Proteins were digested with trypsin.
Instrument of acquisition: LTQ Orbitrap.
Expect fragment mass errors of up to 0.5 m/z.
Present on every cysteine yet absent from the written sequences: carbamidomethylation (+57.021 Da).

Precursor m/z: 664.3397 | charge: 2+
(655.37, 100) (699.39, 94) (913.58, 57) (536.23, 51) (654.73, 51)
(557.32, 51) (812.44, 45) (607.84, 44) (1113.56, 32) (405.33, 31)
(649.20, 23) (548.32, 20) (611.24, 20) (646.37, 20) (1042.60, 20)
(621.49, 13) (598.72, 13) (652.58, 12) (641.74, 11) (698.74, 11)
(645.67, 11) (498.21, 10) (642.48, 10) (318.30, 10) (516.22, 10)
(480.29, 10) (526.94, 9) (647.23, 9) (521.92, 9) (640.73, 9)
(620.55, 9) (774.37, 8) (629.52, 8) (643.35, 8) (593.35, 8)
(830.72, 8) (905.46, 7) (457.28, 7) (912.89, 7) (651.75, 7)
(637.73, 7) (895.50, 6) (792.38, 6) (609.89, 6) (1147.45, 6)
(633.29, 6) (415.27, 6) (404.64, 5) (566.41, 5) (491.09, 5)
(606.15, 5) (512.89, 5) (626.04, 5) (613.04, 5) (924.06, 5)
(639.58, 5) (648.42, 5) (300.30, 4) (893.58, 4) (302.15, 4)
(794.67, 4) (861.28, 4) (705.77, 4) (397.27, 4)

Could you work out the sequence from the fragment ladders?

Since the precursor at m/z 664.3397 has charge 2+, its neutral mass is 1326.665 Da.

From the C-terminus, the y series, with water plus one proton (19.018) as its origin:
y2 318.30: +299.28 = possibly L/I + W (order not shown)
y3 405.33: +87.03 = S
y4 536.23: +130.90 = M
y5 699.39: +163.16 = Y
y6 812.44: +113.05 = L/I
y7 913.58: +101.14 = T
y8 1042.60: +129.02 = E
y9 1113.56: +70.96 = A
What is left from the last y ion to MH+: 214.11 = possibly D + V, or L/I + T (order not shown)

The b series is read from the N-terminus and starts from a proton (1.007):
b(n) 415.27: +414.26 = residues not identified by this step
b(n) 516.22: +100.95 = T
b(n) 629.52: +113.30 = L/I
b(n) 792.38: +162.86 = Y
b(n) 1147.45: +355.07 = residues not identified by this step
Step from the final b ion to the whole peptide (MH+ - H2O): 162.21 = residues not identified by this step

b 1147.45 plus y 318.30 differs from the neutral mass plus two protons by 137.07 = H

These steps get as far as <214.11>AETLYMSH<162.21>, leaving the gaps open. Any L could be I.

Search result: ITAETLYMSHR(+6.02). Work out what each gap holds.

IT weighs 214.132, for the gap of 214.11.
R(+6.02) weighs 162.121, for the gap of 162.21.
Its calculated mass is 1326.670 Da, and the precursor gives 1326.665.

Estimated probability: 99%
Annotated peaks:
y2 +HR(+6.02): 318.30
y3 +S: 405.33
y4 +M: 536.23
y5 +Y: 699.39
y6 +L: 812.44
y7 +T: 913.58
y7 2+: 457.28
y8 +E: 1042.60
y8 2+: 521.92
y9 +A: 1113.56
y9 2+: 557.32
y10 2+ +T: 607.84
b4: 415.27
b5 +T: 516.22
b6 +L: 629.52
b7 +Y: 792.38
b10 +MSH: 1147.45
y2-H2O: 300.30
y9-H2O 2+: 548.32
b4-H2O: 397.27
b5-H2O: 498.21
b7-H2O: 774.37
b8-H2O: 905.46
prec-H2O 2+: 655.37